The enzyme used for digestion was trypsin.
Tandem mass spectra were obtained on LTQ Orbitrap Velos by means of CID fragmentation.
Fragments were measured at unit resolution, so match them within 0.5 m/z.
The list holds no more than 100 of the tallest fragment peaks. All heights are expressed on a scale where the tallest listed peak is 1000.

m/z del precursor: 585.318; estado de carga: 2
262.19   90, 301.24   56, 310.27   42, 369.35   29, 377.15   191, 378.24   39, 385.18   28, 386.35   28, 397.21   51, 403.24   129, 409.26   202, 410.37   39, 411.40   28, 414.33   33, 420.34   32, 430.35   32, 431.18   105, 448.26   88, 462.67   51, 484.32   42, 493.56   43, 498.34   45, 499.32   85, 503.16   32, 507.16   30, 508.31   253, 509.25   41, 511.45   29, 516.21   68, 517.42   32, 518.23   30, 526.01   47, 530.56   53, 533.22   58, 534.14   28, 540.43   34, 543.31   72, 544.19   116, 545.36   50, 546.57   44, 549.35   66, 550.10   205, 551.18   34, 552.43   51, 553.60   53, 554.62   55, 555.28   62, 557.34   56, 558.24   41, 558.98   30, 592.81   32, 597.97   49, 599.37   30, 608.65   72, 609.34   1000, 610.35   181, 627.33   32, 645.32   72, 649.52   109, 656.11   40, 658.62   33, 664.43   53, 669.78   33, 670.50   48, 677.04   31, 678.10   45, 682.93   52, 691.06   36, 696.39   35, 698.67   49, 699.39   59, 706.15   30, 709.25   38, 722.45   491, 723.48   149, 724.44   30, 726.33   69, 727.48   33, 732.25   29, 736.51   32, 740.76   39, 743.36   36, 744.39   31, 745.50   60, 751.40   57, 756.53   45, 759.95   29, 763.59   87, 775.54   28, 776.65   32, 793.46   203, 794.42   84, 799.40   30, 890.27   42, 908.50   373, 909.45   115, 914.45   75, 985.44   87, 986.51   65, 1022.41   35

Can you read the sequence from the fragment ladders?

Taking the precursor at m/z 585.318 with its charge of 2+, we get a neutral mass of 1168.621 Da.

y ladder (C-terminus first), start = water + proton (19.018):
y2 310.27: +291.25 = maybe C(+57.02) + M, or K/Q + Y; order not shown
y3 409.26: +98.99 = V
y4 508.31: +99.05 = V
y5 609.34: +101.03 = T
y6 722.45: +113.11 = L/I
y7 793.46: +71.01 = A
y8 908.50: +115.04 = D
Gap from the last y ion to MH+: 261.13 = maybe C(+57.02) + T, or F + N, or M(+15.99) + N; order not shown

Start at 1.007 (a proton) and follow the b series from the N-terminus:
b2 262.19: +261.18 = maybe C(+57.02) + T, or F + N, or M(+15.99) + N; order not shown
b3 377.15: +114.96 = D
b4 448.26: +71.11 = A

So far the sequence reads <gap 261.18>DALTVV<gap 291.25>, with masses in place of the unread parts. L is written for L/I.

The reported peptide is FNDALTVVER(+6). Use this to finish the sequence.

FN accounts for the 261.18 gap (calc. 261.111).
ER(+6) accounts for the 291.25 gap (calc. 291.164).
Total: 1168.618 Da calculated, 1168.621 Da from the precursor.

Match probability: 99%
Marked peaks: 310.27 y2, 409.26 y3, 508.31 y4, 609.34 y5, 722.45 y6, 793.46 y7, 908.50 y8, 262.19 b2, 377.15 b3, 448.26 b4, 431.18 b4-NH3, 543.31 b5-H2O, 544.19 b5-NH3, 645.32 b6-NH3, 743.36 b7-H2O, 378.24 b3 13C, 410.37 y3 13C, 509.25 y4 13C, 545.36 b5-NH3 13C, 610.35 y5 13C, 723.48 y6 13C, 794.42 y7 13C, 909.45 y8 13C